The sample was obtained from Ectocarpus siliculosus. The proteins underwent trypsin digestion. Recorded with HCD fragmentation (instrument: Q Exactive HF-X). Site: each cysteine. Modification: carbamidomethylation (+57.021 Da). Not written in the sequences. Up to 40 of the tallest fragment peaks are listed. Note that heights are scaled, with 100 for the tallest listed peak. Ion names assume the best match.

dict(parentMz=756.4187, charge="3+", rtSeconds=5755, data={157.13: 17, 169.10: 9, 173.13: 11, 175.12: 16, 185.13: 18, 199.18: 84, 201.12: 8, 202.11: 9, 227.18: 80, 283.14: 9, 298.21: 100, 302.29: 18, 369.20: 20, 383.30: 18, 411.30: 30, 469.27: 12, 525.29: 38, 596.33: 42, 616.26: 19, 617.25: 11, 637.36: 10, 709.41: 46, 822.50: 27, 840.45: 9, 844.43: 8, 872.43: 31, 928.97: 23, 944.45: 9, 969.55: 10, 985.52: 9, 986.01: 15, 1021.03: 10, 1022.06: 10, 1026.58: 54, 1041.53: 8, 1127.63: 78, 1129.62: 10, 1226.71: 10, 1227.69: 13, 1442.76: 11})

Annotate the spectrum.
175.12 -> y1 +R | 369.20 -> y3 +GH | 525.29 -> y5 +GV | 596.33 -> y6 +A | 709.41 -> y7 +L | 822.50 -> y8 +L | 969.55 -> y9 +F | 1026.58 -> y10 +G | 1127.63 -> y11 +T | 1226.71 -> y12 +V | 1442.76 -> y14 +DT | 872.43 -> y17++ +GDE | 928.97 -> y18++ +I | 985.52 -> y19++ +I | 1021.03 -> y20++ +A | 227.18 -> b2 +LI | 298.21 -> b3 +A | 411.30 -> b4 +I | 1041.53 -> b10 | 199.18 -> a2 | 383.30 -> a4 | 157.13 -> internal IA-CO | 173.13 -> internal TV-CO | 185.13 -> internal IA | 201.12 -> internal TV

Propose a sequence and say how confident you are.
LIAIIGDEDTVTGFLLAGVGHR (near certain)